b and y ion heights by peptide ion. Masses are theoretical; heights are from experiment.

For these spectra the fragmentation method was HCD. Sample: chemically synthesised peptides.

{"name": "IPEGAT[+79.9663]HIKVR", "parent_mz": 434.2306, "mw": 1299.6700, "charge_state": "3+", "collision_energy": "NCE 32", "mz_values": [175.119,211.144,258.187,274.187,326.716,340.187,397.208,402.282,481.253,515.366,652.425], "intensity_values": [679,250,140,270,320,140,110,999,340,869,410], "label": ["y1","b2","y4^2","y2","y5^2","b3","b4","y3","y8^2","y4","y5"]}

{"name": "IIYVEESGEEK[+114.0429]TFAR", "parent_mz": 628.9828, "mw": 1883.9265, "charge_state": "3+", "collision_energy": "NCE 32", "mz_values": [175.119,227.175,246.156,368.709,390.239,393.224,494.272,569.778,634.299,698.821,736.410,748.355,829.886,865.453,994.495,1051.517,1138.549,1267.591,1396.634], "intensity_values": [370,589,180,100,140,240,490,240,100,240,360,220,220,400,180,759,999,569,679], "label": ["y1","b2","y2","y5^2","b3","y3","y4","y9^2","y10^2","y11^2","y5","y12^2","y13^2","y6","y7","y8","y9","y10","y11"]}

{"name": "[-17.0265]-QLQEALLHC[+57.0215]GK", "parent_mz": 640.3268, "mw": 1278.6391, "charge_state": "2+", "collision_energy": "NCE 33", "mz_values": [147.113,204.134,225.123,307.658,353.182,364.165,399.718,464.239,482.225,501.224,528.269,553.262,614.308,666.346,727.392,779.430,798.429,916.489,927.472,1055.530,1076.519,1133.541], "intensity_values": [60,140,230,10,999,719,50,40,639,819,40,470,579,90,430,10,420,20,280,10,20,10], "label": ["y1","y2","b2","y5^2","b3","y3","y7^2","y8^2","b4","y4","y9^2","b5","y5","b6","y6","b7","y7","b8","y8","y9","b9","b10"]}

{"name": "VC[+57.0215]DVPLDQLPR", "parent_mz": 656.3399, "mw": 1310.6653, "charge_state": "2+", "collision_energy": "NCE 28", "mz_values": [260.106,272.172,375.133,385.256,419.743,469.277,474.202,513.314,606.806,628.341,741.425,838.478,937.547,1052.573,1212.604], "intensity_values": [200,50,549,20,50,10,130,50,30,30,30,999,70,230,10], "label": ["b2","y2","b3","y3","y7^2","y8^2","b4","y4","y10^2","y5","y6","y7","y8","y9","y10"]}

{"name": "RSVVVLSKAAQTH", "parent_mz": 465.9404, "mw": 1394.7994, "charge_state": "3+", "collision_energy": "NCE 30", "mz_values": [156.077,257.124,271.176,328.180,343.209,371.696,385.183,428.238,442.277,456.220,470.801,477.772,506.319,527.257,541.346,620.872,654.430,655.352,741.462,855.468,869.557], "intensity_values": [619,190,40,190,100,240,60,130,480,270,130,40,50,669,999,90,579,170,450,120,40], "label": ["y1","y2","b5^2","y6^2","b3","y7^2","y3","y8^2","b4","y4","b9^2","y9^2","b10^2","y5","b5","b12^2","b6","y6","b7","y8","b8"]}

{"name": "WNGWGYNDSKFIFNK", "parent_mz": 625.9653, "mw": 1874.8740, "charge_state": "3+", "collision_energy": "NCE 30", "mz_values": [147.113,261.156,301.130,358.151,398.739,442.255,499.769,556.790,638.322,666.833,759.872,788.383,796.472,845.405,865.392,883.504,998.531,1112.573,1275.637,1332.658], "intensity_values": [180,140,260,170,90,100,30,210,170,999,220,639,280,350,70,300,210,280,50,210], "label": ["y1","y2","b2","b3","y6^2","y7^2","y8^2","y9^2","y10^2","y11^2","y12^2","y13^2","y6","y14^2","b14^2","y7","y8","y9","y10","y11"]}